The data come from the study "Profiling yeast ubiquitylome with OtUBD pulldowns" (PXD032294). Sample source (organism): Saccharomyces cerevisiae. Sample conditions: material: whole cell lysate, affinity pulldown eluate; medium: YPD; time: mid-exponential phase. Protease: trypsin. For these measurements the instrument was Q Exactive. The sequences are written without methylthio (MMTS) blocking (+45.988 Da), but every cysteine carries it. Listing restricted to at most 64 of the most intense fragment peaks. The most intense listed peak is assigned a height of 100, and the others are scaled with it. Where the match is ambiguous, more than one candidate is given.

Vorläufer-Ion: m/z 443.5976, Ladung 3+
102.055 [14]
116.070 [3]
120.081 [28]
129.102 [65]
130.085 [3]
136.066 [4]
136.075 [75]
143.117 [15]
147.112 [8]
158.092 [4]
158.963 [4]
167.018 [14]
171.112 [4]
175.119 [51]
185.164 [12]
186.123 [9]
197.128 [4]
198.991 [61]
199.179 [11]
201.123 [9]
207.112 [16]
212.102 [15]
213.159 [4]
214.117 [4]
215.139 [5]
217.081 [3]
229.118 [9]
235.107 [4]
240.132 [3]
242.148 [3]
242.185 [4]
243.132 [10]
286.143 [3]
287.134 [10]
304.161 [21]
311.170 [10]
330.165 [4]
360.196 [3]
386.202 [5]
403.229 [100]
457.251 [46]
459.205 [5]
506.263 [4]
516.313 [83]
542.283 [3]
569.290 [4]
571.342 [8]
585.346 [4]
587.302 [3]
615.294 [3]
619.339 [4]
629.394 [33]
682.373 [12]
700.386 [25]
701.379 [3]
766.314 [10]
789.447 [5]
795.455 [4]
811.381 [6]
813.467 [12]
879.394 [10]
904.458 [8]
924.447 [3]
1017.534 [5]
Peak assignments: 102.055 immonium E, 158.092 y1-NH3, 175.119 y1, 242.185 b2, 287.134 y2-NH3, 304.161 y2, 330.165 TDL internal, 386.202 y3-NH3, 403.229 y3, 459.205 TDLE internal, 516.313 y4, 571.342 b5, 629.394 y5, 682.373 b6-H2O, 700.386 b6, 795.455 b7-H2O, 813.467 b7
Shortlist:
1. LKTDLELLVER (95%)
Modifications: none
Chemical formula: C59H105N15O19
Matched intensity: 42%
Cleavages seen: 7 of 10
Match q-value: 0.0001
From protein: 26S proteasome regulatory subunit RPN1 (RPN1, P38764)
Location: 45-55
Species: Saccharomyces cerevisiae
Residues the ladder does not order: L1-K2, T3-L5